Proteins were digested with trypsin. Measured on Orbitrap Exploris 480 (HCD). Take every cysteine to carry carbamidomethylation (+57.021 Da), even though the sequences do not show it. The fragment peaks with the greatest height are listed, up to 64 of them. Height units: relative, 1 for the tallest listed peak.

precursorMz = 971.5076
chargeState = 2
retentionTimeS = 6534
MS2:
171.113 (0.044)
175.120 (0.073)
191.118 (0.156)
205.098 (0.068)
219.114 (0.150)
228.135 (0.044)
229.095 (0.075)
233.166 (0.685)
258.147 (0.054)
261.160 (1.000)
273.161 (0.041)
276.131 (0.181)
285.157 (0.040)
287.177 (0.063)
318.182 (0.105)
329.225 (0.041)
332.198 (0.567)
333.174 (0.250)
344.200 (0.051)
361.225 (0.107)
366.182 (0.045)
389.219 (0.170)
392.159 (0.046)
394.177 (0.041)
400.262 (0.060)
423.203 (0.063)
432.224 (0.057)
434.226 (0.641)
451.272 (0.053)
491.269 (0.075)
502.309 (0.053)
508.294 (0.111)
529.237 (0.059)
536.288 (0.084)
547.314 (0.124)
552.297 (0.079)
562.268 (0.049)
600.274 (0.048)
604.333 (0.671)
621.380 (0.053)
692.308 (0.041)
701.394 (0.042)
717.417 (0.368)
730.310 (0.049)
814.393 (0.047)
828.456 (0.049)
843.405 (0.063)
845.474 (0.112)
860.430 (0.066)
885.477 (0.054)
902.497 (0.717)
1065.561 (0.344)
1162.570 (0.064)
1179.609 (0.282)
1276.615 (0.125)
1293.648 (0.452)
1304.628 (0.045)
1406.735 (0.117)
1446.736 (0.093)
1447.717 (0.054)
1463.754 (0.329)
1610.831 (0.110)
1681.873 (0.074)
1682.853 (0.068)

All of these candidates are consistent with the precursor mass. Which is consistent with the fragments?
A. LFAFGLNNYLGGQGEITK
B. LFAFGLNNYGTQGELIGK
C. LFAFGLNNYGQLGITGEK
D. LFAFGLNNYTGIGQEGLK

C, LFAFGLNNYGQLGITGEK. Ion matches (b and y): 12 for A, 12 for B, 16 for C and 11 for D.

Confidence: near certain
Matched peaks:
171.11  int(GL)
191.12  int(FA-CO)
205.10  int(FG)
219.11  int(FA)
228.14  int(LN)
229.10  int(NN)
233.17  a2
258.15  y2-H2O
261.16  b2
285.16  int(GLN)
318.18  int(FGL)
332.20  b3
366.18  int(FAF)
389.22  int(AFGL)
392.16  int(NNY)
423.20  int(FAFG)
432.22  int(FGLN)
434.23  y4
508.29  a5
536.29  b5
547.31  y5
604.33  y6
717.42  y7
828.46  y8-NH3
845.47  y8
860.43  b8-NH3
885.48  y9-NH3
902.50  y9
1065.56  y10
1162.57  y11-NH3
1179.61  y11
1276.62  y12-NH3
1293.65  y12
1406.74  y13
1446.74  y14-NH3
1463.75  y14
1610.83  y15
1681.87  y16